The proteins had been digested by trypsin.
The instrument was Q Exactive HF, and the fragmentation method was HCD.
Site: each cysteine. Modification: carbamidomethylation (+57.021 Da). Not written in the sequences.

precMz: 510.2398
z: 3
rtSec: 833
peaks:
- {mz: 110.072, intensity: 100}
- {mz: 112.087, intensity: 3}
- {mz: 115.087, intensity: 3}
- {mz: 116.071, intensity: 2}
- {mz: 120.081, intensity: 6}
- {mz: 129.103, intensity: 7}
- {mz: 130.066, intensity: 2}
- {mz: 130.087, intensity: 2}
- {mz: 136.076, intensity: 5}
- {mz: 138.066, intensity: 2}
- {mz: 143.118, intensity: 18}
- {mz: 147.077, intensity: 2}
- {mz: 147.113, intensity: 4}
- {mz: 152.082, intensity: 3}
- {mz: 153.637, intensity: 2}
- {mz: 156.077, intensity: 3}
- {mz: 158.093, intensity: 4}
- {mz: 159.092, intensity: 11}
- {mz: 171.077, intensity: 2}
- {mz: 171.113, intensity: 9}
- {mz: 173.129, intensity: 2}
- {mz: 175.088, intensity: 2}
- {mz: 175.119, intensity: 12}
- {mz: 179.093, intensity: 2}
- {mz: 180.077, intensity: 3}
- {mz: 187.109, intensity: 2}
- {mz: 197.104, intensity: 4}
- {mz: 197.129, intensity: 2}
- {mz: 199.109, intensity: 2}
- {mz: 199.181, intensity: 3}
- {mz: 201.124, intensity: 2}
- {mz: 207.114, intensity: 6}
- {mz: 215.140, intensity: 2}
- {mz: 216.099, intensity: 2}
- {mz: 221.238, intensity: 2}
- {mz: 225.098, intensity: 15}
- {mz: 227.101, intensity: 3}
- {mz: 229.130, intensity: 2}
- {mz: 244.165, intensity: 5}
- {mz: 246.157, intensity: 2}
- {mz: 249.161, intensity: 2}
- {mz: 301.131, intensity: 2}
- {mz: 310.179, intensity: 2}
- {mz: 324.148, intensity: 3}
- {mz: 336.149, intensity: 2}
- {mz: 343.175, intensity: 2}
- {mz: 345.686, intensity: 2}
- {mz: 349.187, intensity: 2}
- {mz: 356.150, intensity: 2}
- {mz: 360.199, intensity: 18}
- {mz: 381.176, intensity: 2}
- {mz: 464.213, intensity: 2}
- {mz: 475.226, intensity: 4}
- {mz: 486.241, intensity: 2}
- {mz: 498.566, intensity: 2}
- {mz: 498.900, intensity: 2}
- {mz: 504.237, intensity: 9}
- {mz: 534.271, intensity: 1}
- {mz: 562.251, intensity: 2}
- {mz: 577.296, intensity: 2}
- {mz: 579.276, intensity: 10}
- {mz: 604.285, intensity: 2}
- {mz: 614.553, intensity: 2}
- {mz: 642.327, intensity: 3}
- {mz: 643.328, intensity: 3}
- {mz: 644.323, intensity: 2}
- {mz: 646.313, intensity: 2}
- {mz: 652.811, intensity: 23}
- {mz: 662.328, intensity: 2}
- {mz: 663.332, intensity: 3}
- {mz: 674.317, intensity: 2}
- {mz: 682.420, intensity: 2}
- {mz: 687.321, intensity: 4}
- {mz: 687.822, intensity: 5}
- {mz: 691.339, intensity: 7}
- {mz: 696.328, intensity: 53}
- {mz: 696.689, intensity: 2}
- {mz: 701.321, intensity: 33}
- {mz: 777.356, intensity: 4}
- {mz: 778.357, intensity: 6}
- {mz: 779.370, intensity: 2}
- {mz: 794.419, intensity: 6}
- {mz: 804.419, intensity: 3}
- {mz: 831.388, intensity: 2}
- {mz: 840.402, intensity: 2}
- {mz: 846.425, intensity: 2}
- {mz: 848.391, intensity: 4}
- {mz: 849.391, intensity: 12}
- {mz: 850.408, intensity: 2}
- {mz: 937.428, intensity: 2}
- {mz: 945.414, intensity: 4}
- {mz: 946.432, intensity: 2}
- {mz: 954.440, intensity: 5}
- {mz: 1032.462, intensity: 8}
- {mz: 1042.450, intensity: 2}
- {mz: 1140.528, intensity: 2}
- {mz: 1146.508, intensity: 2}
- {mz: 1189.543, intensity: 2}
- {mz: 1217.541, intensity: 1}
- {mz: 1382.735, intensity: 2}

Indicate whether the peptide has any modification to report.
No, there is none to report.

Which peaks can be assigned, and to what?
{"y1 +R": 175.119, "y2 +A": 246.157, "y3 +N": 360.199, "y4 +D": 475.226, "y6 +PE": 701.321, "y8++ +NR": 486.241, "y9++ +W": 579.276, "y10++ +F": 652.811, "y11++ +S": 696.328, "b2 +HS": 225.098, "y1-NH3": 158.093, "y2-NH3": 229.130, "y3-NH3": 343.175, "y7-NH3": 840.402, "y8-NH3": 954.440, "y9-NH3": 1140.528, "y11-H2O++": 687.321, "a2": 197.104, "p-H2O+++": 504.237, "int(PE-CO)": 199.109, "int(PE)": 227.101, "int(WN)": 301.131, "imm H": 110.072, "imm R-NH3": 112.087, "imm F": 120.081, "imm W": 159.092, "y11-H2O++ isotope": 687.822}

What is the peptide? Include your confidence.
HSFWNRPEDNAR
Confidence in the match: 99%
Competing matches: -

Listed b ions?
b2.

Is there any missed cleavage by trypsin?
It has none.